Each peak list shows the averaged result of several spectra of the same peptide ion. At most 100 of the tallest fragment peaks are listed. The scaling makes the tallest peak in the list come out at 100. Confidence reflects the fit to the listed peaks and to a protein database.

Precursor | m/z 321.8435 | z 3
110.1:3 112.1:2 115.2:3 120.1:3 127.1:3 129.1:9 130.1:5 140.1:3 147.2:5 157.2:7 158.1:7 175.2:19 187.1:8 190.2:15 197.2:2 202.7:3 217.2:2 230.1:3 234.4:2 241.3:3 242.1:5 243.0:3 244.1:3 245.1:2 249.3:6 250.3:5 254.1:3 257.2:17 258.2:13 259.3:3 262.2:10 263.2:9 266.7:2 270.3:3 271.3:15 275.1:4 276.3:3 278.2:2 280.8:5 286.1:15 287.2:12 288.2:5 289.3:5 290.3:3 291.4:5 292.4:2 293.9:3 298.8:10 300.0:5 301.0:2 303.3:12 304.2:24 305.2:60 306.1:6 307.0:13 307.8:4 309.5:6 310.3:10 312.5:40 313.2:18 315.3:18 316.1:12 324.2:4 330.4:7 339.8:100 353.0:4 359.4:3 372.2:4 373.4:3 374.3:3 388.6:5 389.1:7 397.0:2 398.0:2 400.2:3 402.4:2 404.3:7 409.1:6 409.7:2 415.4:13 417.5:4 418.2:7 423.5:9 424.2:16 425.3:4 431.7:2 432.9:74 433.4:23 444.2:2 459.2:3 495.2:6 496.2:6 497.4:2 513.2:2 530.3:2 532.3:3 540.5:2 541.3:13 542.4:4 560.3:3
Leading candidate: VWHHVSAK
P(correct): 0.99
Lower-ranked matches: nothing close
Elemental formula: C45H66N14O10 | Share of listed intensity explained: 35% | From protein: Large ribosomal subunit protein uL13m (mrpl23, O60118) | Residues: 15-22 | Species: Schizosaccharomyces pombe
Ion assignments: 147.2 [y1]; 305.2 [y3]; 404.3 [y4]; 541.3 [y5]; 271.3 [y5^2+]; 339.8 [y6^2+]; 432.9 [y7^2+]; 286.1 [b2]; 560.3 [b4]; 129.1 [y1-H2O]; 542.4 [y5 M+1]

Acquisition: The sample derives from Schizosaccharomyces pombe. Fragmentation = CID. Expect fragment mass errors of up to 0.5 m/z.